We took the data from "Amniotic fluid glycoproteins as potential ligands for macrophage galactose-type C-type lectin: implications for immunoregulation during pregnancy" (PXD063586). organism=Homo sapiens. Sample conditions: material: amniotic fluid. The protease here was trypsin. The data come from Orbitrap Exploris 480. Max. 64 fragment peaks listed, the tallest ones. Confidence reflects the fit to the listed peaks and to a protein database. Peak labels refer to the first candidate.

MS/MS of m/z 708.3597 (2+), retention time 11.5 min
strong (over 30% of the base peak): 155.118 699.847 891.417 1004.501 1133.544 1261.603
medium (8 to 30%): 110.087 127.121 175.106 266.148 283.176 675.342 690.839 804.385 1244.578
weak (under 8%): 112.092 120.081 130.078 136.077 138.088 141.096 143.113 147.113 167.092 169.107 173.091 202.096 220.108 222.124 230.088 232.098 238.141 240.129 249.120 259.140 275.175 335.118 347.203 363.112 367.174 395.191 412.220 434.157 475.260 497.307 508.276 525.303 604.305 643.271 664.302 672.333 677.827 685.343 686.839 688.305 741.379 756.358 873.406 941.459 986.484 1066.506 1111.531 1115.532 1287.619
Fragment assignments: a1 127.12 | b1 155.12 | int AT 173.09 | y2-17 259.14 | b2-17 266.15 | b2 283.18 | y3 347.20 | b3-17 395.19 | b3 412.22 | y4 475.26 | a4 497.31 | b4-17 508.28 | b4 525.30 | y5 604.31 | y6 675.34 | p-17^2 699.85 | b6 741.38 | y7 804.39 | y8-18 873.41 | y8 891.42 | b8 941.46 | y9-18 986.48 | y9 1004.50 | y10-18 1115.53 | y10 1133.54 | y11-17 1244.58 | y11 1261.60
First choice: [Delta:H(2)C(2)]-KQELSEAEQATR
Est. probability: 90%
PTMs: an acetaldehyde adduct on the N-terminus
Calculated mass: 1414.7052 Da
Explained intensity: 74%
Backbone bonds with an ion: 9 of 11
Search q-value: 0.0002
Organism: Homo sapiens
Observed mass: 1414.705 Da